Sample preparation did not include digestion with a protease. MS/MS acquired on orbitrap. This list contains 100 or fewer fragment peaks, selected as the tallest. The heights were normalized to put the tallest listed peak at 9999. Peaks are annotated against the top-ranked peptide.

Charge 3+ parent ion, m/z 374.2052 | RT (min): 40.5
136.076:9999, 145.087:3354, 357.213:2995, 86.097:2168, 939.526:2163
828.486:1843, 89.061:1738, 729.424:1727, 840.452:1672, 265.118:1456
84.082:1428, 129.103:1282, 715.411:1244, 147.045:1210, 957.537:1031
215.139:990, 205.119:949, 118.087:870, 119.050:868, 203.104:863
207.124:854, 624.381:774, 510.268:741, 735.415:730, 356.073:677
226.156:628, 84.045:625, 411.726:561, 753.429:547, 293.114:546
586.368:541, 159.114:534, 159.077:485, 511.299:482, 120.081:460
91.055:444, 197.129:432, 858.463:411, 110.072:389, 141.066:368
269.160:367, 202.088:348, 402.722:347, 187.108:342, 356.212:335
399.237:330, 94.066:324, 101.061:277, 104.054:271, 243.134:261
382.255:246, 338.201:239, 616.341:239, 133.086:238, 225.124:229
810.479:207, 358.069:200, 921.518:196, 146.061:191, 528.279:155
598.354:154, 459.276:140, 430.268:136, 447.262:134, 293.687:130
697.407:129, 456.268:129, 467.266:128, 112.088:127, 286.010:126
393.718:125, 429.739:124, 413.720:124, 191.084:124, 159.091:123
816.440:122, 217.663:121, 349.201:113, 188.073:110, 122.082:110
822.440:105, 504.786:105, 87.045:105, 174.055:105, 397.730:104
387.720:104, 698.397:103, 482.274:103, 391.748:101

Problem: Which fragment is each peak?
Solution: 118.087 -> y1 +V, 205.119 -> y2 +S, 430.268 -> y4 +PK, 586.368 -> y5 +R, 293.687 -> y5^2, 715.411 -> y6 +E, 828.486 -> y7 +L, 957.537 -> y8 +E, 293.114 -> b2 +YE, 187.108 -> y2-18, 207.124 -> y4-17^2, 697.407 -> y6-18, 349.201 -> y6-18^2, 810.479 -> y7-18, 939.526 -> y8-18, 265.118 -> a2, 215.139 -> int(EL-28), 225.124 -> int(EL-18), 226.156 -> int(PK), 243.134 -> int(EL), 382.255 -> int(RPK), 399.237 -> int(LER), 511.299 -> int(ERPK), 528.279 -> int(ELER), 84.045 -> imm E-18, 84.082 -> imm K-17, 86.097 -> imm L/I, 112.088 -> imm R-17, 136.076 -> imm Y

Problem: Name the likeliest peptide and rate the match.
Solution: YELERPKSV
Conf.: 99%

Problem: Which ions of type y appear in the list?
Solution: y1, y2, y4, y5, y6, y7 and y8.

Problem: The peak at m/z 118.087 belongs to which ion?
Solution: It is y1 at m/z 118.087: the last residue (V), charge 1+.

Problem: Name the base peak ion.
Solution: The peak at m/z 136.076 belongs to imm Y, i.e. the immonium ion of tyrosine.